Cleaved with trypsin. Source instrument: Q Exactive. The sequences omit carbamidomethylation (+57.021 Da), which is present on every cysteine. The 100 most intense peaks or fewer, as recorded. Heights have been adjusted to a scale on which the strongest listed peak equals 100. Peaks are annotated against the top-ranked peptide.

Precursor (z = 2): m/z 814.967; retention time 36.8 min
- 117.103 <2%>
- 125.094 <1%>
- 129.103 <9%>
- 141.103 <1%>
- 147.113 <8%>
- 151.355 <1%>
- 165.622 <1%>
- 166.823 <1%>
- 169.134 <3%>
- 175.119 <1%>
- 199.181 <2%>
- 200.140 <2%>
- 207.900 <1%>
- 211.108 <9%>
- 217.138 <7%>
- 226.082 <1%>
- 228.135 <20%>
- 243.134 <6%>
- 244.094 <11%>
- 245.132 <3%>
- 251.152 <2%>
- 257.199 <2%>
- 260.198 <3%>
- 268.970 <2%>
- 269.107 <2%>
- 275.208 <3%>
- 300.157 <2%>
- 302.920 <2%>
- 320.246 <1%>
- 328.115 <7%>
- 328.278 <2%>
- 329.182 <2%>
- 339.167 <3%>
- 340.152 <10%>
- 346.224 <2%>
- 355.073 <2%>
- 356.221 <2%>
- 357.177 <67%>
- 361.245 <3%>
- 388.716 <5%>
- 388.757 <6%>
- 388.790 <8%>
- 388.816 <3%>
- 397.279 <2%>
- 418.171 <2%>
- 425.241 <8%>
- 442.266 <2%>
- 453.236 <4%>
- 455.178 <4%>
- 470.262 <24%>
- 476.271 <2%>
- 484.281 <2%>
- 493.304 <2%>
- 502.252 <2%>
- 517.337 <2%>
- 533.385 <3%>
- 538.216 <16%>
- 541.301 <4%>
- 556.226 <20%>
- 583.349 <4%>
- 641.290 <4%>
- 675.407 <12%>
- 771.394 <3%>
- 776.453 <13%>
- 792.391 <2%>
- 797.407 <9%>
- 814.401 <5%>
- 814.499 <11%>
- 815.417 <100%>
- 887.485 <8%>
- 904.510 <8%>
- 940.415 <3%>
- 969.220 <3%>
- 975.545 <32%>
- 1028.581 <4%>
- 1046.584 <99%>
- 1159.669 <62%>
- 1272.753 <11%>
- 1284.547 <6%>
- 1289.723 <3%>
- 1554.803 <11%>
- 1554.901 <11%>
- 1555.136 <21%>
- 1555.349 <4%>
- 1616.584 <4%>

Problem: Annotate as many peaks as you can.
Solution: y1 +K = 147.11, y2 +K = 275.21, y4 +EI = 517.34, y6 +GT = 675.41, y7 +T = 776.45, y8 +Q = 904.51, y9 +A = 975.55, y10 +A = 1046.58, y11 +I = 1159.67, y12 +L = 1272.75, b2 +IN = 228.14, b3 +E = 357.18, b4 +L = 470.26, b5 +I = 583.35, y1-H2O = 129.10, y2-H2O = 257.20, y8-NH3 = 887.49, y10-H2O = 1028.58, b2-NH3 = 211.11, b3-H2O = 339.17, b3-NH3 = 340.15, b4-NH3 = 453.24, a2 = 200.14, a3 = 329.18, a4 = 442.27, NE-H2O internal = 226.08, EL internal = 243.13, NE internal = 244.09, ELI internal = 356.22

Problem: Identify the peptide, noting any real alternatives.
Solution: INELIAAQTGTEIKK
Estimated probability: 99%